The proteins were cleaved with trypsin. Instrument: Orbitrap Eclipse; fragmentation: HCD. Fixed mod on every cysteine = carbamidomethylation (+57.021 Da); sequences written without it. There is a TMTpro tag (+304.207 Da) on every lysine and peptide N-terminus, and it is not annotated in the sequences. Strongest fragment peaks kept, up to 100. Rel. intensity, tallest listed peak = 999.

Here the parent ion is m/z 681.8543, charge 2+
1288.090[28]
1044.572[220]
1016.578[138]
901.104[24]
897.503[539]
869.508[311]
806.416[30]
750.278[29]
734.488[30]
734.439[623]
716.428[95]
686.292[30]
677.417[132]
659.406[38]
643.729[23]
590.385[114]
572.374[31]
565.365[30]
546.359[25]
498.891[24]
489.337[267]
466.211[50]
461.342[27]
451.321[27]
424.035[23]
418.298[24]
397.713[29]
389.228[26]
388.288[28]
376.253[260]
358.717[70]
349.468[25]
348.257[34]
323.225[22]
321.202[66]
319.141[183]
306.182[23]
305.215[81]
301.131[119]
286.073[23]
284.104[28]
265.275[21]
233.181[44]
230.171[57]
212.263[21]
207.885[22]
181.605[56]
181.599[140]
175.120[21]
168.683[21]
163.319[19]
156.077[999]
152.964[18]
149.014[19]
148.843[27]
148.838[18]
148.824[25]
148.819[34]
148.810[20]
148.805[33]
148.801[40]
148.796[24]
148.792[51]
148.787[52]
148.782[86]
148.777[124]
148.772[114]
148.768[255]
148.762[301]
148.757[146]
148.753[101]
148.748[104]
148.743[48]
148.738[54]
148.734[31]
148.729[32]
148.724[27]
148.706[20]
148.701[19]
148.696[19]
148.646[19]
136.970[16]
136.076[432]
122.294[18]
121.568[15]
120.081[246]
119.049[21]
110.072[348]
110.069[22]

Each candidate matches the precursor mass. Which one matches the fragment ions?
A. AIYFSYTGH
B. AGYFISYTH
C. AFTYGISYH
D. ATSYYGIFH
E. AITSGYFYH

E
Matched b and y ions by option: 3 for A, 2 for B, 4 for C, 2 for D and 11 for E.

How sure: 0.99
What each peak is:
- y1, 156.077
- y2, 319.141
- y3, 466.211
- y5, 686.292
- b1, 376.253
- b2, 489.337
- b3, 590.385
- b4, 677.417
- b5, 734.439
- b6, 897.503
- b7, 1044.572
- y2-H2O, 301.131
- b3-H2O, 572.374
- b4-H2O, 659.406
- b5-H2O, 716.428
- a1, 348.257
- a2, 461.342
- a6, 869.508
- a7, 1016.578
- imm H, 110.072
- imm F, 120.081
- imm Y, 136.076
- tag ion, 305.215